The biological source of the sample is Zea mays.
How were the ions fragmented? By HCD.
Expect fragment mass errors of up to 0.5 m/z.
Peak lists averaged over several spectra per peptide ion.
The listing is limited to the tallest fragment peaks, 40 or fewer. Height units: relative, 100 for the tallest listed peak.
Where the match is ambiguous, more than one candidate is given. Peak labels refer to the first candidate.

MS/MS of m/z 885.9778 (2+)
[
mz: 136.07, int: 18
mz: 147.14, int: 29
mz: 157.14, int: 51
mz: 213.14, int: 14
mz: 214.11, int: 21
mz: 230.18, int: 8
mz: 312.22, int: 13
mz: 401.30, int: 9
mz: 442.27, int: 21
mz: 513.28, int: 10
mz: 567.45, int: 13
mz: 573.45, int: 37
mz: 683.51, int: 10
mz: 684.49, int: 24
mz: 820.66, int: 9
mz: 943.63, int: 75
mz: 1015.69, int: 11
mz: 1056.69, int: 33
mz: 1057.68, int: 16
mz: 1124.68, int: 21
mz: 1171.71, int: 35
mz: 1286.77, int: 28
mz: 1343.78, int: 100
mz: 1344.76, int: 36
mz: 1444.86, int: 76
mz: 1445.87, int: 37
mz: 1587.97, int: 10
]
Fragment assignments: 147.14 (y1), 573.45 (y5), 943.63 (y8), 1056.69 (y9), 1171.71 (y10), 1286.77 (y11), 1343.78 (y12), 1444.86 (y13), 442.27 (y4-H2O), 683.51 (y6-H2O), 684.49 (y6-NH3), 820.66 (y16-H2O(2+)), 157.14 (a2), 1057.68 (y9 iso1), 1344.76 (y12 iso1), 1445.87 (y13 iso1)
Ranking:
1. IAAATGDDLLEQLEALK, 0.99
Modifications: none
Bond coverage: 8 of 16
Order not shown by the fragments: I1-A4, L10-Q12, L13-L16